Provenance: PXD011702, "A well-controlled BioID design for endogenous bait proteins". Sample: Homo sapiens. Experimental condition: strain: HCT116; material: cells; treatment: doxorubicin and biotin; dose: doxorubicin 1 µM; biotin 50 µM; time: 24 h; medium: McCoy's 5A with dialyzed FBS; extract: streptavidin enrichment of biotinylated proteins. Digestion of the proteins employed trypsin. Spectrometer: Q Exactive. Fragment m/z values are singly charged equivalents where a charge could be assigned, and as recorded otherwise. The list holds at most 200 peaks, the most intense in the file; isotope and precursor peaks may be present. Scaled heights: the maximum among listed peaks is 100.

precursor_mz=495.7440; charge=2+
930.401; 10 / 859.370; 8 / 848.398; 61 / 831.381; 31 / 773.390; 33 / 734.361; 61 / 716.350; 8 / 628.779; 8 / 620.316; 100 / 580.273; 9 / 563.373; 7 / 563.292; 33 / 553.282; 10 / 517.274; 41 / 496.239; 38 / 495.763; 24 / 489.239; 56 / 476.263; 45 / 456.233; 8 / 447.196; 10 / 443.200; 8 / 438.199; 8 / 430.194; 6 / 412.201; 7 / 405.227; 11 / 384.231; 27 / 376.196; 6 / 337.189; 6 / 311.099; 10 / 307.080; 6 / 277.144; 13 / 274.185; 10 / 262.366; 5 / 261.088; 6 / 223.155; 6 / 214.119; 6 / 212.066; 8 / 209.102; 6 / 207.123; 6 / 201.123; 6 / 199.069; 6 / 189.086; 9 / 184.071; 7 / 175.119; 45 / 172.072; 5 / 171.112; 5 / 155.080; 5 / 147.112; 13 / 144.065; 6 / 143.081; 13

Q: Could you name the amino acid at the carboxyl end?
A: Arginine (R).

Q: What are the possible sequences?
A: AANNGSAMVR (high)

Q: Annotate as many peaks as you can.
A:
620.32,y6
734.36,y7
848.40,y8
175.12,y1
476.26,y4
563.29,y5
831.38,y8-NH3
143.08,b2
405.23,y3
274.19,y2
716.35,y7-H2O
172.07,internal NG

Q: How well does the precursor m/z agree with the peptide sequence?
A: The calculated m/z equals 495.7429; accordingly, the error equals +2.2 ppm.

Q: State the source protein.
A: Enhancer of mRNA-decapping protein 4 (EDC4, Q6P2E9), residues 151 to 160.

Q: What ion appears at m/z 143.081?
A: Ion: b2. m/z: 143.081. Corresponds to the first 2 residues (AA), charge 1+.